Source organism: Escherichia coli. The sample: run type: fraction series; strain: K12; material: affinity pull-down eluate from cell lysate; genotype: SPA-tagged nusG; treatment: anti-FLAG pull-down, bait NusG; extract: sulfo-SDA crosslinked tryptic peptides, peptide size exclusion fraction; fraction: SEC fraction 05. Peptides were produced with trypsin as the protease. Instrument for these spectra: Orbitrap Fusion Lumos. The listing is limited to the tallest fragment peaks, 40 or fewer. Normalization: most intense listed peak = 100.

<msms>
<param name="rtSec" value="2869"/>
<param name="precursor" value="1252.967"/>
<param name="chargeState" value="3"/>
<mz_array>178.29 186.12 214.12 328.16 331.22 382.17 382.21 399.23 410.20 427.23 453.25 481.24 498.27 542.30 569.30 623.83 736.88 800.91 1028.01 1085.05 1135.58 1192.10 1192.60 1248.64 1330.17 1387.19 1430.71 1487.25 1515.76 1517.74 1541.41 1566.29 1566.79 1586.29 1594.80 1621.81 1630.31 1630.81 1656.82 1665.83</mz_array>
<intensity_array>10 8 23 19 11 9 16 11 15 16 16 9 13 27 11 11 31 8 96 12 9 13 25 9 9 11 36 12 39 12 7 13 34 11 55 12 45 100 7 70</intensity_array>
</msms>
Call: GGVNVAAGTGISNYINTIPVEEQPEYPGNLELERR
Match confidence: 99%
Mods: none
Elemental formula: C163H258N46O56
Theoretical neutral mass: 3755.8755 Da
Explained intensity: 92%
Backbone bonds with an ion: 19 of 34
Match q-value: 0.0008
Source protein: Pyruvate dehydrogenase E1 component (aceE, P0AFG9)
Location: 47-81
Observed mass: 3755.879 Da
Order not fixed by the main ion series: G1-V3, N16-I18, P19-E22, P24-E25, P27-E33
Interpreted peaks: a3 at 186.12 | b3 at 214.12 | b4 at 328.16 | y2 at 331.22 | internal PGNL at 382.21 | y6-H2O(2+) at 399.23 | b5-NH3 at 410.20 | b5 at 427.23 | b6-NH3 at 481.24 | b6 at 498.27 | y9(2+) at 542.30 | b7 at 569.30 | y10(2+) at 623.83 | y12(2+) at 736.88 | y13(2+) at 800.91 | y17(2+) at 1028.01 | y20(2+) at 1192.10 | y20(2+) 13C at 1192.60 | y21(2+) at 1248.64 | y22(2+) at 1330.17 | y23(2+) at 1387.19 | y24(2+) at 1430.71 | y25(2+) at 1487.25 | y26(2+) at 1515.76 | y27(2+) at 1566.29 | y27(2+) 13C at 1566.79 | y28-NH3(2+) at 1586.29 | y28(2+) at 1594.80 | y29-NH3(2+) at 1621.81 | y29(2+) at 1630.31 | y29(2+) 13C at 1630.81 | y30-H2O(2+) at 1656.82 | y30(2+) at 1665.83